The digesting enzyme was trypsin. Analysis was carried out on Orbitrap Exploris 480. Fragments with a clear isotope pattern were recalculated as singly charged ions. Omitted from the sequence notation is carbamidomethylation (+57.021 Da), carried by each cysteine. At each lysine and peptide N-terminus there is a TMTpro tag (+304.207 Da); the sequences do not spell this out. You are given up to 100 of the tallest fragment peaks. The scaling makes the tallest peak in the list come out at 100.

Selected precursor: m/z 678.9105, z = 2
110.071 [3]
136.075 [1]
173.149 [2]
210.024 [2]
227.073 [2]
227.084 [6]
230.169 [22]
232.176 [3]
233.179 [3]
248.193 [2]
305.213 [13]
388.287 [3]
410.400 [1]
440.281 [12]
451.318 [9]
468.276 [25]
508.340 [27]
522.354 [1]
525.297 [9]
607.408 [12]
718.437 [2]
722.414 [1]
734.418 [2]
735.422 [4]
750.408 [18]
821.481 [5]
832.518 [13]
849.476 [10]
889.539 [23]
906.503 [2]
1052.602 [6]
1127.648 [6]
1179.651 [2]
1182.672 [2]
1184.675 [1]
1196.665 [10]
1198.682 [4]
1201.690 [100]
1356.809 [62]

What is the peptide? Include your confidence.
YGPQVGK
Estimated confidence: 0.98

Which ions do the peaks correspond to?
- 136.08: imm. Y
- 305.21: cleaved tag
- 440.28: a1
- 451.32: y1
- 468.28: b1
- 508.34: y2
- 525.30: b2
- 607.41: y3
- 718.44: y4-NH3
- 722.41: a4
- 750.41: b4
- 821.48: a5
- 832.52: y5
- 849.48: b5
- 889.54: y6
- 906.50: b6
- 1356.81: prec

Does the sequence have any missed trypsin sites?
None present.

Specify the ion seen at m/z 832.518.
The ion at m/z 832.518 is y5, corresponding to the last 5 residues (PQVGK), charge 1+.

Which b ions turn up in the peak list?
b1, b2, b4, b5 and b6.

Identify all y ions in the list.
y1, y2, y3, y5 and y6.